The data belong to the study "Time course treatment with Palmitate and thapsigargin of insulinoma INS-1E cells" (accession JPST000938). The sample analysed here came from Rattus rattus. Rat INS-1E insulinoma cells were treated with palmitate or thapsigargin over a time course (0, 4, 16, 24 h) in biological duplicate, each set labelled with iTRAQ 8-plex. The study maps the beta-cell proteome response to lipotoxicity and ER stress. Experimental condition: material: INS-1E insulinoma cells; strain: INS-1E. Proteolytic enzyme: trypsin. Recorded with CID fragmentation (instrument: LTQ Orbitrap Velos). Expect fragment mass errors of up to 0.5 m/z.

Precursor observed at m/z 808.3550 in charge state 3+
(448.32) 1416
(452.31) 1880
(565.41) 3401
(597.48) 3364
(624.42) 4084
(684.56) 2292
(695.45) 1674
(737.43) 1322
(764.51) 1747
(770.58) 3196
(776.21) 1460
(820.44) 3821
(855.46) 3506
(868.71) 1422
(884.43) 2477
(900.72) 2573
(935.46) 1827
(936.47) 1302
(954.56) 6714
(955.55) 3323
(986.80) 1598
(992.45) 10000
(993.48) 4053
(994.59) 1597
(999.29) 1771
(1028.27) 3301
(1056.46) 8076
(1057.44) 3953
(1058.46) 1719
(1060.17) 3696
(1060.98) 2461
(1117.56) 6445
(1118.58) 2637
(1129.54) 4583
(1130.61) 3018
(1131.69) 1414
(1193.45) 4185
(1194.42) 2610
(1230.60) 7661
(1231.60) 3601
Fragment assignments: 448.32 [y3]; 737.43 [y5]; 884.43 [y6]; 999.29 [y7]; 1056.46 [y8]; 1193.45 [y9]; 597.48 [y9 2+]; 900.72 [y14 2+]; 986.80 [y16 2+]; 452.31 [b1]; 624.42 [b3]; 695.45 [b4]; 855.46 [b5]; 954.56 [b6]; 1117.56 [b7]; 1230.60 [b8]; 684.56 [b9 2+]; 770.58 [b11 2+]; 955.55 [b6 isotope]; 1057.44 [y8 isotope]; 1118.58 [b7 isotope]; 1194.42 [y9 isotope]; 1231.60 [b8 isotope]
Interpretation: (+304.21)-FGDAC(+57.02)VYLHGDM(+15.99)C(+57.02)EIC(+57.02)R [0.99]
Mods: an iTRAQ 8-plex tag on the N-terminus, carbamidomethylation on C5, oxidation on M12, carbamidomethylation on C13 and carbamidomethylation on C16; Calculated mass: 2422.0481 Da; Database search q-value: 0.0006; Neutral mass: 2422.043 Da